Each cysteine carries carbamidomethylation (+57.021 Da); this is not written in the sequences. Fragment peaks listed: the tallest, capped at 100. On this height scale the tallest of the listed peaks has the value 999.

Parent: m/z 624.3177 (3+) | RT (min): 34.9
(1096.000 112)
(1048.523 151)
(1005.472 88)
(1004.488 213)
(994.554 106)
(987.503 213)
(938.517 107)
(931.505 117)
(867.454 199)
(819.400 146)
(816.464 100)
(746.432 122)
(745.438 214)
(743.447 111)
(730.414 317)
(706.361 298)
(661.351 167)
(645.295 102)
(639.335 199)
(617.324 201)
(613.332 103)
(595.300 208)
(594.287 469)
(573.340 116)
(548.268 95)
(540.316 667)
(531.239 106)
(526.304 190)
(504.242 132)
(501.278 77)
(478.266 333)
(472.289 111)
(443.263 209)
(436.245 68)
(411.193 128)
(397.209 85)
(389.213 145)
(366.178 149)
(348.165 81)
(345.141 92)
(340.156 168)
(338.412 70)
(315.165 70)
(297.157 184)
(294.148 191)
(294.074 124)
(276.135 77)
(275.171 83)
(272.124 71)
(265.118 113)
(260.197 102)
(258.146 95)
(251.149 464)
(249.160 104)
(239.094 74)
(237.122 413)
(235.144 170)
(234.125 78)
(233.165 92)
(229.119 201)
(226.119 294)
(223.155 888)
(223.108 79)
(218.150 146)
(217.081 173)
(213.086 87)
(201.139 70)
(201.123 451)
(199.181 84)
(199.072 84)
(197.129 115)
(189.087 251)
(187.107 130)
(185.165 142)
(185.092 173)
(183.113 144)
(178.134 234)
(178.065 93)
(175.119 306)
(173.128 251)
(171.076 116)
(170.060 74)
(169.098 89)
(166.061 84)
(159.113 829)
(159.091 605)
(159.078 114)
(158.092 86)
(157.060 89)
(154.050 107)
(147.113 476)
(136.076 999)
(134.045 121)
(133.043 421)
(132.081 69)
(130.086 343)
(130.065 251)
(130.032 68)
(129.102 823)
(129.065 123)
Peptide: HIDIDPQNAHILDGNAK - very strong
Mods: none | Molecular formula: C80H127N25O27 | Calculated mass: 1869.9333 Da | Explained intensity: 30% | Backbone bonds with an ion: 12 of 16 | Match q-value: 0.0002 | Protein: Glucosamine-6-phosphate isomerase (RRG08_039607, A0AAE1DZS0) | Residues: 96-112 | Protein's organism: Elysia crispata | Precursor neutral mass: 1869.931 Da
Fragment ions: 129.102 [y1-18] | 130.086 [y1-17] | 147.113 [y1] | 201.123 [y2-17] | 218.150 [y2] | 223.155 [a2] | 251.149 [b2] | 315.165 [y3-17] | 348.165 [b3-18] | 366.178 [b3] | 389.213 [y4] | 504.242 [y5] | 594.287 [b5] | 617.324 [y6] | 639.335 [y12^2+] | 730.414 [y7] | 819.400 [b7] | 867.454 [y8] | 938.517 [y9] | 1004.488 [b9]

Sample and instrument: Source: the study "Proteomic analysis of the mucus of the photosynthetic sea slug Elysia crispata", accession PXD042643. The sample was sourced from Elysia crispata. Sample conditions: material: mucus; time: adult. The protease here was trypsin. The mass spectrometer used was Q Exactive, with HCD as the fragmentation method.